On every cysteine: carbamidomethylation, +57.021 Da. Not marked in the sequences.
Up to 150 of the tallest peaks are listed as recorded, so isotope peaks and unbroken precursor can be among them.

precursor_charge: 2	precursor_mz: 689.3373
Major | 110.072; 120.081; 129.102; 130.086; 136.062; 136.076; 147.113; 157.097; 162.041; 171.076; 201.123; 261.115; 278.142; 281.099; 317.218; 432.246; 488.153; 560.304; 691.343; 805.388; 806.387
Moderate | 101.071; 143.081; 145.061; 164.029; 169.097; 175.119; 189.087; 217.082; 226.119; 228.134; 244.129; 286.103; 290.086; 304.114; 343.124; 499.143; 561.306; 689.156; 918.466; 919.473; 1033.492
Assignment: VGSTDINMGADGIK
Confidence: secure
Mods: none; Chemical formula: C56H96N16O22S; Monoisotopic mass: 1376.6606 Da; Precursor error: -0.4 ppm; Bonds covered: 10 of 13; Neutral mass: 1376.660 Da; Order not shown by the fragments: V1-G2, G9-A10, G12-I13
Interpreted peaks:
b2: 157.097
y3: 317.218
y6: 560.304
y1: 147.113
y8: 805.388
a2: 129.102
y7: 691.343
internal ST-H2O: 171.076
y1-NH3: 130.086
y4: 432.246
y8+i: 806.387
internal GS: 145.061
b3: 244.129
internal STD: 304.114
internal STD-H2O: 286.103
internal TD: 217.082
internal ST: 189.087
y10: 1033.492
y9: 918.466
internal IN: 228.134
b3-H2O: 226.119
y6+i: 561.306
y9+i: 919.473

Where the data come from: The analysed material came from Rattus norvegicus. Sample details: method: nanoLC-MS/MS, data-dependent acquisition, label-free. Proteins were proteolysed with trypsin.